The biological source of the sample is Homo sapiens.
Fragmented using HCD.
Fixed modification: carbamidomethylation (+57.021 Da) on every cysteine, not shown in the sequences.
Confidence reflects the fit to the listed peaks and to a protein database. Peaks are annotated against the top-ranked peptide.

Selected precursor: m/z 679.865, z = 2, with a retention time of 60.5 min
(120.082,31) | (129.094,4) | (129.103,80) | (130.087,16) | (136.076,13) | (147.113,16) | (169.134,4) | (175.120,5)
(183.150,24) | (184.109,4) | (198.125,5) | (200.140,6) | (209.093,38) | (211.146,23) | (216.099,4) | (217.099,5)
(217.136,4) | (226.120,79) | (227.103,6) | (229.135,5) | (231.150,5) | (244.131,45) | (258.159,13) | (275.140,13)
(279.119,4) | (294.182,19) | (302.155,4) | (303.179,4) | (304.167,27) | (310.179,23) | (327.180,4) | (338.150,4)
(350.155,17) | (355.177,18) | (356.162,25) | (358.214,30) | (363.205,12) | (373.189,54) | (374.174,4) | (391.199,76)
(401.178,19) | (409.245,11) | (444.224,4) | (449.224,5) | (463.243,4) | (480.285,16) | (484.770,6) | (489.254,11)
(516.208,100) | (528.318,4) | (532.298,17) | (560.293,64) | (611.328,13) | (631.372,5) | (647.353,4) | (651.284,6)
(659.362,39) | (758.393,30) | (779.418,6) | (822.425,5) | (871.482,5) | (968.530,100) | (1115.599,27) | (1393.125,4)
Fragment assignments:
147.113 y1
310.179 y2
409.245 y3
480.285 y4
611.328 y5
758.393 y6
871.482 y7
968.530 y8
484.770 y8²⁺
1115.599 y9
244.131 b2
391.199 b3
129.103 y1-H2O
130.087 y1-NH3
226.120 b2-H2O
227.103 b2-NH3
373.189 b3-H2O
374.174 b3-NH3
363.205 a3
183.150 PL-CO internal
211.146 PL internal
279.119 FM internal
302.155 MAV internal
350.155 FMA internal
358.214 FPL internal
449.224 FMAV internal
463.243 LFMA internal
489.254 PLFM internal
560.293 PLFMA internal
659.362 PLFMAV internal
120.082 imm F
136.076 imm Y
Best hit: DKFPLFMAVYK
Estimated confidence: almost certain, 99%
Mods: none
Chemical formula: C67H99N13O15S
Calculated monoisotopic mass: 1357.7104 Da
Backbone bonds with an ion: 9 of 10
Protein's organism: Homo sapiens